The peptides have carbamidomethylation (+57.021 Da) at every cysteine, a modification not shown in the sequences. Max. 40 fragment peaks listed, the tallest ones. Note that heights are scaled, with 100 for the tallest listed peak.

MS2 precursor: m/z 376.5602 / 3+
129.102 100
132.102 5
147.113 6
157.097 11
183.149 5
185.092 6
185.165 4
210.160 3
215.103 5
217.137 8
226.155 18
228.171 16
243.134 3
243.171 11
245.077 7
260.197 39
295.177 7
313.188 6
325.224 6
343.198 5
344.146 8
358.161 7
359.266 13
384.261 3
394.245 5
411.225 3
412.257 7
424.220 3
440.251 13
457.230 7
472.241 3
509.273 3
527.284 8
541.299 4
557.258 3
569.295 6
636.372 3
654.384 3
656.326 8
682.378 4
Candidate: SPKVDELVKL (prob. 0.99)
Mods: none | Elemental formula: C51H90N12O16 | Calculated mass: 1126.6598 Da | Precursor error: -0.9 ppm | Intensity explained: 50% | Bonds covered: 8 of 9 | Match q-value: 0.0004 | Measured neutral mass: 1126.659 Da | Order taken from the database: S1-P2
Peak annotations: 260.197 -> y2 | 359.266 -> y3 | 440.251 -> internal PKVD | 157.097 -> b3(2+) | 243.171 -> y2-NH3 | 527.284 -> b5 | 656.326 -> b6 | 344.146 -> internal VDE | 295.177 -> b3-H2O | 412.257 -> b4 | 358.161 -> internal DEL | 457.230 -> internal VDEL | 185.092 -> b2 | 313.188 -> b3 | 325.224 -> internal PKV | 569.295 -> internal PKVDE | 343.198 -> internal KVD | 394.245 -> b4-H2O | 132.102 -> y1 | 682.378 -> internal PKVDEL | 509.273 -> b5-H2O | 384.261 -> a4 | 472.241 -> internal KVDE

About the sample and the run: Derived from Caenorhabditis elegans. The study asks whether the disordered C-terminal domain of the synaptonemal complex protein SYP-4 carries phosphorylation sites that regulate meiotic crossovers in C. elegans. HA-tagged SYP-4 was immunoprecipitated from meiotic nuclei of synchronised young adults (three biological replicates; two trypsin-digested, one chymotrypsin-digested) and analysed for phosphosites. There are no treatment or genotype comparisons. Protein cleavage by chymotrypsin.